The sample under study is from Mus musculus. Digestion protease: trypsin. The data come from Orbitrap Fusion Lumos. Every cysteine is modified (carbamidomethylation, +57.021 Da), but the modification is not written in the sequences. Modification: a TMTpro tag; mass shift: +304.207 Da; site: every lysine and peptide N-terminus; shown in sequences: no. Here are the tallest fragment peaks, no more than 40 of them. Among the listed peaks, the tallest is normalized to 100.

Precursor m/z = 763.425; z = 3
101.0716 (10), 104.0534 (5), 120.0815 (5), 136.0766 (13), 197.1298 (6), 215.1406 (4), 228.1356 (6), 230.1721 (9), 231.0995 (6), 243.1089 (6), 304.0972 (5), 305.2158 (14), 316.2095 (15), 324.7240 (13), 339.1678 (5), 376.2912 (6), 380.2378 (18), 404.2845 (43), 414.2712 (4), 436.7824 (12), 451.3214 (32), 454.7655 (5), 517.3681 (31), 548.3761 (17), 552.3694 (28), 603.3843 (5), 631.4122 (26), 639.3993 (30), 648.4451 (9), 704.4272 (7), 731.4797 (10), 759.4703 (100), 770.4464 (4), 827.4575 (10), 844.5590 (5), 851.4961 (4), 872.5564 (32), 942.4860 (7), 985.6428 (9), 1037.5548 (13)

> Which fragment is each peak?
mz,ion
451.3214,y1 +K
552.3694,y2 +T
639.3993,y3 +S
770.4464,y4 +M
827.4575,y5 +G
942.4860,y6 +D
404.2845,b1 +V
517.3681,b2 +I
631.4122,b3 +N
759.4703,b4 +Q
872.5564,b5 +I
985.6428,b6 +L
376.2912,a1
731.4797,a4
844.5590,a5
197.1298,internal LT-18
215.1406,internal LT
228.1356,internal IN
231.0995,internal TE
243.1089,internal NQ
304.0972,internal MDG
101.0716,imm. Q
104.0534,imm. M
305.2158,whole tag

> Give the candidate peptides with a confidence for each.
VINQILTEMDGMSTK (0.99)

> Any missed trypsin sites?
No missed sites.